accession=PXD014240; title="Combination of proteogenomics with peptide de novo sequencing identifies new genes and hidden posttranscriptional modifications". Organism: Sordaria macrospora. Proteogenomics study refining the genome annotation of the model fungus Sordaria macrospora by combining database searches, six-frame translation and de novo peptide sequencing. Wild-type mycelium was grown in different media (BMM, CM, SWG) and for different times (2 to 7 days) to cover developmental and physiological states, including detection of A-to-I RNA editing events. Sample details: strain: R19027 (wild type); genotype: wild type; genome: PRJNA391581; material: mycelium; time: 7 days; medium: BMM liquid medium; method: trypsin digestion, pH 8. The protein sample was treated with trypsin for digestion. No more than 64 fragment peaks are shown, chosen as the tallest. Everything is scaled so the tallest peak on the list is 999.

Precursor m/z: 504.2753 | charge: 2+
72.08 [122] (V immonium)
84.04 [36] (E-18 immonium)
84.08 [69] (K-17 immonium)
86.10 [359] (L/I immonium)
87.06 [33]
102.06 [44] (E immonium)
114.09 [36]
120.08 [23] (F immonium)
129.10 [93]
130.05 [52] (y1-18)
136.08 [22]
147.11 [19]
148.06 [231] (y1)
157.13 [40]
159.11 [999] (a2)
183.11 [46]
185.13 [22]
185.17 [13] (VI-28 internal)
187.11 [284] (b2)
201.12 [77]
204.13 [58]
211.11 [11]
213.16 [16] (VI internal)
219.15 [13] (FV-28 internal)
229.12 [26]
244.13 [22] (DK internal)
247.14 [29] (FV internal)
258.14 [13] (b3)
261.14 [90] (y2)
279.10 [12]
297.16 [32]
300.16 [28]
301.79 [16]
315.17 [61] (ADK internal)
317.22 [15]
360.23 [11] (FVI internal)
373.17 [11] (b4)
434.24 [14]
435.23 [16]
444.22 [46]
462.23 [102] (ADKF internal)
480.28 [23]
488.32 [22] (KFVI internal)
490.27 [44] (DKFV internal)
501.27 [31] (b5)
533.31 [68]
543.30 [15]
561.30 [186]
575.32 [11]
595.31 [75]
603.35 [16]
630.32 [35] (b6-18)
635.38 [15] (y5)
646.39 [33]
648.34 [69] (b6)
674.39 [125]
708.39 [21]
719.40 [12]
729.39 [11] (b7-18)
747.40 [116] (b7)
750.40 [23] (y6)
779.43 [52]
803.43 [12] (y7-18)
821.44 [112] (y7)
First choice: SVADKFVIE 0.99
Modified residues: none
Molecular formula: C46H74N10O15
Calculated monoisotopic mass: 1006.5335 Da
Precursor mass error: +2.5 ppm
Bond coverage: 7 of 8
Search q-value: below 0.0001
Source protein: Coatomer subunit delta (SMACR_01924, A0A8S8ZHH7)
Location: 505-513
Measured neutral mass: 1006.536 Da
Apparently also in the isolation window: EVALDYIGK/2 at m/z 504.28, with 147.11 y1; 204.13 y2; 229.12 b2; 300.16 b3; 317.22 y3; 480.28 y4; 595.31 y5; 708.39 y6; 779.43 y7